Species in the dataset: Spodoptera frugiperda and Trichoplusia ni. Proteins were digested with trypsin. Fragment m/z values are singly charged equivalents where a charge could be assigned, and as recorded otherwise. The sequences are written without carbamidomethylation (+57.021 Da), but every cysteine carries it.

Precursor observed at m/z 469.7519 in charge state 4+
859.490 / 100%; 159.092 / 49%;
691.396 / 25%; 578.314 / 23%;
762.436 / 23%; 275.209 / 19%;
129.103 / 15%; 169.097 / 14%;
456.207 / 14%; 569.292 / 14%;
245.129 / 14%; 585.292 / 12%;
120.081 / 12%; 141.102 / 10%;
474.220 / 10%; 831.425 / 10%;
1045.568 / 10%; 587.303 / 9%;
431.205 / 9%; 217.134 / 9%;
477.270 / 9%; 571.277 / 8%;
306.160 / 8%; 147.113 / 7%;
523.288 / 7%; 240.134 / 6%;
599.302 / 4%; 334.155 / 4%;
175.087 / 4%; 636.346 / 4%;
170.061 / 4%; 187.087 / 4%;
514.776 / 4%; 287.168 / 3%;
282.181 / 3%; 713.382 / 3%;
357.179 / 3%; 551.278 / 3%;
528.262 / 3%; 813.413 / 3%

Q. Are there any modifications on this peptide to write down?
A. No modification to report.

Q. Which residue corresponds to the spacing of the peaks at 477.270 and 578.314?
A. The residue mass of threonine (T) is 101.048, which matches the gap of 101.044.

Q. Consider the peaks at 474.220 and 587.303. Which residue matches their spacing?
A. The gap comes to 113.083. The residue that fits is leucine or isoleucine (L/I), residue mass 113.084.

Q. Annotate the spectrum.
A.
147.113 → y1
275.209 → y2
477.270 → y4
578.314 → y5
691.396 → y6
762.436 → y7
859.490 → y8
287.168 → y8³⁺
1045.568 → y9
523.288 → y9²⁺
474.220 → b4
587.303 → b5
831.425 → b7
129.103 → y1-H2O
514.776 → y9-NH3²⁺
636.346 → y11-H2O²⁺
240.134 → b2-H2O
456.207 → b4-H2O
569.292 → b5-H2O
813.413 → b7-H2O
141.102 → internal-PA-CO
169.097 → internal-PA
217.134 → internal-PF-CO
245.129 → internal-PF
282.181 → internal-PAL
306.160 → internal-FW-CO
334.155 → internal-FW
431.205 → internal-PFW
528.262 → internal-PFWP
585.292 → internal-PALTSD
599.302 → internal-PFWPA
120.081 → immonium F
159.092 → immonium W

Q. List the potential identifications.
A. EKTDLPFWPALTSDKK, 0.99